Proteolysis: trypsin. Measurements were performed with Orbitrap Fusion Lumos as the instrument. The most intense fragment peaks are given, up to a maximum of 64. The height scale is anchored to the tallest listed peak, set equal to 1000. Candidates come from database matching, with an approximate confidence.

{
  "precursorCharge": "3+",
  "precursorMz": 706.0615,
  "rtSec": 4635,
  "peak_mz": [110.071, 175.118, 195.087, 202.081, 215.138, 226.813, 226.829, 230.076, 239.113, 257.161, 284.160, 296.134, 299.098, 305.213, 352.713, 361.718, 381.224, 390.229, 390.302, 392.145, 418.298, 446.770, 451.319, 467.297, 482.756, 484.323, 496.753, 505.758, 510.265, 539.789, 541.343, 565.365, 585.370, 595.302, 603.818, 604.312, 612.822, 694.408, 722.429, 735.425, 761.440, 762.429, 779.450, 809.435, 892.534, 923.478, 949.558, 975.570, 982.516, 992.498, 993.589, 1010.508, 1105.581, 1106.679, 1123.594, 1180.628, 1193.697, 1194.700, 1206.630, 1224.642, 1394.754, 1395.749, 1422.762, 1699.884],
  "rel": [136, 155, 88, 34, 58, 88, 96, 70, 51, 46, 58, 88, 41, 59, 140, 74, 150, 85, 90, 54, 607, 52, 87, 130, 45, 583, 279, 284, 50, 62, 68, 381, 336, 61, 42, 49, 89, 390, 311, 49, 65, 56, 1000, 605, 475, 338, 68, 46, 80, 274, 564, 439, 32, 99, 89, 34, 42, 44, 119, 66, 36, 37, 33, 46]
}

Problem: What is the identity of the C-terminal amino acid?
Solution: Arginine (R).

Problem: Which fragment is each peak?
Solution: 175.118 y1, 484.323 y4, 585.370 y5, 722.429 y6, 361.718 y6(2+), 779.450 y7, 390.229 y7(2+), 892.534 y8, 446.770 y8(2+), 993.589 y9, 1193.697 y11, 1422.762 y13, 418.298 b1, 565.365 b2, 694.408 b3, 809.435 b4, 923.478 b5, 1010.508 b6, 1123.594 b7, 1224.642 b8, 1394.754 b10, 257.161 y2-NH3, 467.297 y4-NH3, 352.713 y6-H2O(2+), 761.440 y7-H2O, 762.429 y7-NH3, 381.224 y7-H2O(2+), 975.570 y9-H2O, 992.498 b6-H2O, 1105.581 b7-H2O, 1206.630 b8-H2O, 390.302 a1, 982.516 a6, 195.087 int. GH, 202.081 int. NS, 215.138 int. LT, 230.076 int. DN, 239.113 int. HT, 296.134 int. GHT, 392.145 int. FED, 110.071 H immonium, 305.213 cleaved tag, 1194.700 y11 isotope, 1395.749 b10 isotope

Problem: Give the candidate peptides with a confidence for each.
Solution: (tmtpro)-IFEDNSLTIGHTPLVR (prob. 99%)

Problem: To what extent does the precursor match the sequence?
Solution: Against the calculated m/z of 706.0622, the error is -1.0 ppm.